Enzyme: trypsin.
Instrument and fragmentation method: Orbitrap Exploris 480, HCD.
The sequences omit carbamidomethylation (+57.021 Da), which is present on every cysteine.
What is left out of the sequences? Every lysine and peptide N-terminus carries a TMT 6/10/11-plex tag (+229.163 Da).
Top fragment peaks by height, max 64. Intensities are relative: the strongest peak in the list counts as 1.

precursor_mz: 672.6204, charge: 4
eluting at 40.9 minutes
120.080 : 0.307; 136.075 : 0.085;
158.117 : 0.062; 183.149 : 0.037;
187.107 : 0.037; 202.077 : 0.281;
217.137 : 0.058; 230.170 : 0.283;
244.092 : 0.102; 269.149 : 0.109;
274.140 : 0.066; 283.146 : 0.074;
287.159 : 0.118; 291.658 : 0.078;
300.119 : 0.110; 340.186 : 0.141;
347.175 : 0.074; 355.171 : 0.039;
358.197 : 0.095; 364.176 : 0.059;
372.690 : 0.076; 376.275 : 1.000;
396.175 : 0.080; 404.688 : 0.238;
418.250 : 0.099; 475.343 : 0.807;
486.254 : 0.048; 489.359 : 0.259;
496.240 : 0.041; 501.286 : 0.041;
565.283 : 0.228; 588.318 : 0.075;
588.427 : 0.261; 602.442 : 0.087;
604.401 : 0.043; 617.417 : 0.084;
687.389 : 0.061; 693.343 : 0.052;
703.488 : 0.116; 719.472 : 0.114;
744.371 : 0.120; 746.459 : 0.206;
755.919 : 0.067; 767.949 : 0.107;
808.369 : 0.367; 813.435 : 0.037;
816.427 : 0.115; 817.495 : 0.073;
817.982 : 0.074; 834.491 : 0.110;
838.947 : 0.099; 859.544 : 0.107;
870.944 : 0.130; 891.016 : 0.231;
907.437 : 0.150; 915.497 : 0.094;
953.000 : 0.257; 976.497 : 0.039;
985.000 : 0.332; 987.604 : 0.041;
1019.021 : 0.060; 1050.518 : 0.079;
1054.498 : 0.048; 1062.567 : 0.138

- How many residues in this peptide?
  Length: 17 residues.

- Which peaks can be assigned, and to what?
  376.275,y1+ +K
475.343,y2+ +V
588.427,y3+ +L
719.472,y4+ +M
834.491,y5+ +D
767.949,y9++
891.016,y11++ +FV
418.250,b2+ +ST
565.283,b3+ +M(ox)
693.343,b4+ +Q
808.369,b5+ +D
907.437,b6+ +V
1054.498,b7+ +F
755.919,b9++ +VK
813.435,b10++ +D
870.944,b11++ +D
985.000,b13++ +ID
1050.518,b14++ +M
501.286,b3-CH4SO+
744.371,b5-CH4SO+
976.497,b13-NH3++
244.092,internal QD
588.318,internal KDD
604.401,internal FVK
687.389,internal VKDD
120.080,immonium F
230.170,intact tag

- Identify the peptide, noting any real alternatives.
  STM(ox)QDVFVKDDIDMLVK
How sure: 0.99
Also possible: -